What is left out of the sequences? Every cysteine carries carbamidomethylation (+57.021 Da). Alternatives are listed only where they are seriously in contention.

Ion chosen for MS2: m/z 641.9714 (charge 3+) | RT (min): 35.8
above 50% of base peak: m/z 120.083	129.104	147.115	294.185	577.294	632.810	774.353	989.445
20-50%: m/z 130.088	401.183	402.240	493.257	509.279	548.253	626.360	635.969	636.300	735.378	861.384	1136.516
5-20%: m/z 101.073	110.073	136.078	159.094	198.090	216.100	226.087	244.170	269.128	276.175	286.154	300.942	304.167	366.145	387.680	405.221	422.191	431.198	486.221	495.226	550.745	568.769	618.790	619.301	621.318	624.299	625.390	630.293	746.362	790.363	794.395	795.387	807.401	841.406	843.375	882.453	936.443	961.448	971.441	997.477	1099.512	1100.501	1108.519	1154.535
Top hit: QNSTEKHYEWQGFNR - firm
PTMs: none | Molecular formula: C84H118N26O27 | Theoretical neutral mass: 1922.8660 Da | Error: +13.7 ppm | Explained intensity: 23% | Bonds covered: 8 of 14 | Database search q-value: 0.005 | Precursor neutral mass: 1922.892 Da | Residues whose order the peaks leave open: Q1-N2, S3-T4, E5-K6, G12-R15
Interpreted peaks:
493.257 y(4)
621.318 y(5)
807.401 y(6)
936.443 y(7)
1099.512 y(8)
618.790 y(9)++
841.406 y(13)++
431.198 b(4)
226.087 b(2)-NH3
971.441 b(8)-NH3
486.221 b(8)-NH3++
550.745 b(9)-NH3++
101.073 a(1)
635.969 parent-H2O+++
636.300 parent-NH3+++
110.073 H immonium
120.083 F immonium
136.078 Y immonium
159.094 W immonium
Looks chimeric with: ERDFPESQFK, 2+, precursor 641.82. Ions: y(1) 147.115, b(2) 286.154, y(2) 294.185, b(3) 401.183, y(4) 509.279, b(4) 548.253, y(6) 735.378, b(6) 774.353, b(7) 861.384, y(7) 882.453, b(8) 989.445, y(8) 997.477, b(9) 1136.516

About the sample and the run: Sample conditions: material: bacterial cells; medium: meat simulation medium; time: exponential growth phase. Proteolytic enzyme: trypsin. Spectra were acquired by HCD fragmentation; the instrument was Q Exactive HF-X.